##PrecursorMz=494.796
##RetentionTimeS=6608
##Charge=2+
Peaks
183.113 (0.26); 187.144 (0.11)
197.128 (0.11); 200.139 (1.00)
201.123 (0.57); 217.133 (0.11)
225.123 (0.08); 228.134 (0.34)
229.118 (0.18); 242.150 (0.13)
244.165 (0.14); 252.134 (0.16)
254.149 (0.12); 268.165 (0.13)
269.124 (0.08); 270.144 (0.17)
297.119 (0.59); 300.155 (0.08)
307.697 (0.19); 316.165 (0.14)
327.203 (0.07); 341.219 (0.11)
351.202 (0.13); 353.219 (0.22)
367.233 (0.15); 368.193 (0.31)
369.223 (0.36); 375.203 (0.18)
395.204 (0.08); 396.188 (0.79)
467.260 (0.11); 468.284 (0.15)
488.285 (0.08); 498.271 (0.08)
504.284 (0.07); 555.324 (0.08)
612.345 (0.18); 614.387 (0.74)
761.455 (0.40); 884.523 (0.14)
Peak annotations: a(2) (200.139); b(2) (228.134); internal PAT-H2O (252.134); internal PAT (270.144); y(6)²⁺ (307.697); internal FPA (316.165); b(3) (375.203); internal PATVV (468.284); y(6) (614.387); y(7) (761.455)
Peptide candidates:
* NLFPATVVK (90%)
Chemical formula: C47H77N11O12 | Theoretical neutral mass: 987.5753 Da | Intensity explained: 38% | Cleavages seen: 2 of 8 | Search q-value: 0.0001 | Source protein: ABC transporter, ATP-binding protein (CT0668, Q8KEM0) | Position in protein: 235-243

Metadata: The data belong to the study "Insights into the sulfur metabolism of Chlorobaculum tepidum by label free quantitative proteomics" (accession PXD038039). The sample analysed here came from Chlorobaculum tepidum TLS. Proteins were digested with trypsin. Fragmentation | HCD.